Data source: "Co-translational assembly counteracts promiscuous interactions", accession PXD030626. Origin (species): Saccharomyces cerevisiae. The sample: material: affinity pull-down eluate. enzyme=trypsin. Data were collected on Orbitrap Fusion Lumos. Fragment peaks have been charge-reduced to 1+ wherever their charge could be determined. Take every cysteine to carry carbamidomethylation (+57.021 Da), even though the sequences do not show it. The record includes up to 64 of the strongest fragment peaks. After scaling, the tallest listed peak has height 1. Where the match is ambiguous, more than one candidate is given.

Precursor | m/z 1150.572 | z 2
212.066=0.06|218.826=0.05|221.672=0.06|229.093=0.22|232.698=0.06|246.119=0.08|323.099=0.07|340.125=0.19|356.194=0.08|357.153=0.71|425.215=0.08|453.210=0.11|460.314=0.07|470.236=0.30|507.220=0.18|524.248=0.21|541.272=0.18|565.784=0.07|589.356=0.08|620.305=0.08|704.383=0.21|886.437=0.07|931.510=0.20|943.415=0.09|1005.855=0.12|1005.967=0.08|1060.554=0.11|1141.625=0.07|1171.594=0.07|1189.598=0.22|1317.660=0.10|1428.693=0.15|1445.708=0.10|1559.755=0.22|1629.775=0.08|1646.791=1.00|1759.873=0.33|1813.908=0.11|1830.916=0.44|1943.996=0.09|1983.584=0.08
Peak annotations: y4 460.314, y5 +E 589.356, y6 +D 704.383, y8 +NL 931.510, y9 +E 1060.554, y10 +E 1189.598, y11 +Q 1317.660, y12 +Q 1445.708, y13 +N 1559.755, y14 +S 1646.791, y15 +I 1759.873, y16 +A 1830.916, y17 +I 1943.996, b2 +NN 229.093, b3 +Q 357.153, b4 +I 470.236, b5 +A 541.272, y10-H2O 1171.594, y12-NH3 1428.693, y14-NH3 1629.775, b2-NH3 212.066, b3-NH3 340.125, b4-NH3 453.210, b5-NH3 524.248, NQI internal 356.194
Best hit: NNQIAISNQQEENLDESILK
Chance of being right: 99%
Not ruled out: none in contention
Share of listed intensity explained: 80% | Bond coverage: 14 of 19 | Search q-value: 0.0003 | From protein: Nucleoporin NUP116/NSP116 (NUP116, Q02630) | Species: Saccharomyces cerevisiae | Observed mass: 2299.129 Da | Order taken from the database: N13-L14, S17-K20